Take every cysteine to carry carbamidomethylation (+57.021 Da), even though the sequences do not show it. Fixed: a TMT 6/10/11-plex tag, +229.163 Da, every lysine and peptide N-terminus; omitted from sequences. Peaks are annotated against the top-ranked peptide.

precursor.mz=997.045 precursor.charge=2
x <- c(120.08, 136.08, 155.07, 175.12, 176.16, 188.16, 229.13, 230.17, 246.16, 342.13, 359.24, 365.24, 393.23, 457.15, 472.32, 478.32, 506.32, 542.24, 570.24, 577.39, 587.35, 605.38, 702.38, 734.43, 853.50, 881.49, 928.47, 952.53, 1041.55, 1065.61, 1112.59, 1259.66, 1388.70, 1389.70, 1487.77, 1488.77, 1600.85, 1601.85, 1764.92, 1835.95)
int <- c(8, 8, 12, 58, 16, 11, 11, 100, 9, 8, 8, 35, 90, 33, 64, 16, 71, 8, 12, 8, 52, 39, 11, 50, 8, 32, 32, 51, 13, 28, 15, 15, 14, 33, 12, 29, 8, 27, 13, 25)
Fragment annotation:
y1: 175.12
y2: 246.16
y3: 359.24
y4: 472.32
y5: 587.35
y6: 702.38
y8: 928.47
y9: 1041.55
y10: 1112.59
y11: 1259.66
y12: 1388.70
y13: 1487.77
y14: 1600.85
b1: 393.23
b2: 506.32
b3: 605.38
b4: 734.43
b5: 881.49
b6: 952.53
b7: 1065.61
y2-NH3: 229.13
a1: 365.24
a2: 478.32
a3: 577.39
a5: 853.50
int(PED): 342.13
int(PEDD): 457.15
int(PEDDI): 570.24
immonium F: 120.08
immonium Y: 136.08
intact tag: 230.17
Leading candidate: YLVEFALPEDDIIAR
Probability: 0.99
Mods: only the fixed ones
Calculated monoisotopic mass: 1992.0771 Da
Matched intensity: 84%
Bond coverage: 13 of 14
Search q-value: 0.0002
Source protein: Poly [ADP-ribose] polymerase (NEMVEDRAFT_v1g88877, A7RPC2)
Location: 328-342
Protein's organism: Nematostella vectensis

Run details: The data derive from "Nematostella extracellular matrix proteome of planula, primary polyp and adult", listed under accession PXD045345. The sample is from Nematostella vectensis. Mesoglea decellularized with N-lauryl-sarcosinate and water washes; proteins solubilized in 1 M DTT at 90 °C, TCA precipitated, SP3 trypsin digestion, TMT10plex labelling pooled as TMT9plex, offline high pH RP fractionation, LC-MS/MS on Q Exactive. Sample details: material: decellularized mesoglea (extracellular matrix). Peptides were produced with trypsin as the protease. Data acquired on Q Exactive.